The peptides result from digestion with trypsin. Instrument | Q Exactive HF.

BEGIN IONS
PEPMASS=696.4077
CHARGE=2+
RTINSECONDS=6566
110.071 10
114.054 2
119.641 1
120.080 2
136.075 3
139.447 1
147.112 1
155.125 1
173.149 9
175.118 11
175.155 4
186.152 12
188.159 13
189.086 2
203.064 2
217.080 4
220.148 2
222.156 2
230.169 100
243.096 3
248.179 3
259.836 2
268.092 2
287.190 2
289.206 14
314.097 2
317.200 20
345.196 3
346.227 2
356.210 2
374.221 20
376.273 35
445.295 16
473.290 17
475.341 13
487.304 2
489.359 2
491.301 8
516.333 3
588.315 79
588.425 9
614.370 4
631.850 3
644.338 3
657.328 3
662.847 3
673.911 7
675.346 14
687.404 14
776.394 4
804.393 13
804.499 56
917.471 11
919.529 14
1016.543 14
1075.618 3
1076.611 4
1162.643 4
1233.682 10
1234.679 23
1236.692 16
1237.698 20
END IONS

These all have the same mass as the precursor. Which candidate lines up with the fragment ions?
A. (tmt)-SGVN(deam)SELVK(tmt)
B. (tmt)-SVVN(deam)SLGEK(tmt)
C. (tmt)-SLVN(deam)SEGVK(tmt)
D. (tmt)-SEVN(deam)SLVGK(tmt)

Result: A, (tmt)-SGVN(deam)SELVK(tmt).

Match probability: 0.99
What each peak is:
189.09,internal SE-CO
203.06,internal N(deam)S
217.08,internal SE
230.17,cleaved tag
289.21,a1
317.20,b1
346.23,a2
356.21,b2-H2O
374.22,b2
376.27,y1
445.30,a3
473.29,b3
475.34,y2
588.32,b4
588.43,y3
675.35,b5
687.40,parent-H2O 2+
776.39,a6
804.39,b6
804.50,y5
917.47,b7
919.53,y6
1016.54,b8
1075.62,y8